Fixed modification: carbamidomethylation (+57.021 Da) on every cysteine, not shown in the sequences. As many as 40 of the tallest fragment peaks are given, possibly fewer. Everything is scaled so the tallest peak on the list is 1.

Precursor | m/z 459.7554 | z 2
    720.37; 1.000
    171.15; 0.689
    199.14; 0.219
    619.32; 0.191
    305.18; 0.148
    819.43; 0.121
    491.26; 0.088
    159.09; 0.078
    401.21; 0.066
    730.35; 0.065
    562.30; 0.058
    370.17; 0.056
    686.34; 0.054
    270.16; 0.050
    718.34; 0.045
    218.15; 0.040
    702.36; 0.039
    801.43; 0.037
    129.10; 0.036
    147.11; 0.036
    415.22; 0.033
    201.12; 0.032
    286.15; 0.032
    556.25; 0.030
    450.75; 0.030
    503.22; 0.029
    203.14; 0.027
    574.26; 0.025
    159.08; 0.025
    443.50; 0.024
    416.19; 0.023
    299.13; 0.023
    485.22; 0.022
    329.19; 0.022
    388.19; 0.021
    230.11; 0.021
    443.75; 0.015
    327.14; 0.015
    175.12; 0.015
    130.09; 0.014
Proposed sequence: VVTGAWSAK
Match probability: 0.99
Close rivals: none close
Formula: C42H67N11O12
Calculated monoisotopic mass: 917.4971 Da
Error: -0.9 ppm
Matched intensity: 83%
Backbone bonds with an ion: 8 of 8
Source protein: Phosphoserine aminotransferase (PSAT1, Q9Y617)
Protein positions: 102-110
Taxon: Homo sapiens
Order not shown by the fragments: none
Labelled peaks: 129.10 (y1-H2O+), 130.09 (y1-NH3+), 147.11 (y1+), 159.08 (internal-TG), 159.09 (Imm-W), 171.15 (a2+), 199.14 (b2+), 201.12 (y2-NH3+), 218.15 (y2+), 230.11 (internal-TGA), 305.18 (y3+), 401.21 (y8-H2O++), 416.19 (internal-TGAW), 450.75 (precursor-H2O++), 491.26 (y4+), 562.30 (y5+), 619.32 (y6+), 702.36 (y7-H2O+), 720.37 (y7+), 801.43 (y8-H2O+), 819.43 (y8+)

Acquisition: The sample was taken from Homo sapiens. For these spectra the fragmentation method was HCD.